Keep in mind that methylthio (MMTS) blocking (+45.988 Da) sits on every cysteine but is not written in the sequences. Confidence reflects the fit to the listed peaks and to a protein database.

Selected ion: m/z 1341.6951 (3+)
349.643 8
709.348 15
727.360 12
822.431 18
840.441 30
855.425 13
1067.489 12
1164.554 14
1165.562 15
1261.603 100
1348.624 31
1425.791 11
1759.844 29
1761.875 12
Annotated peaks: 855.425 [y7], 1067.489 [y9 +PD], 1164.554 [y10 +P], 1261.603 [y11 +P], 1348.624 [y12 +S], 1759.844 [y16], 727.360 [b7], 840.441 [b8 +L], 709.348 [b7-H2O], 822.431 [b8-H2O], 1165.562 [y10 iso1]
Top candidate: ELTSPQALPLSPITSPILNYQPLSNSPPPDFDFDLAK - 0.60

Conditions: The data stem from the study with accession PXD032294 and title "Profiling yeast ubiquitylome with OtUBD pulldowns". Sample organism: Saccharomyces cerevisiae. Recorded for this sample: material: whole cell lysate, affinity pulldown eluate; medium: YPD; time: mid-exponential phase. Proteins were cut into peptides with trypsin. Analysis was carried out on Q Exactive.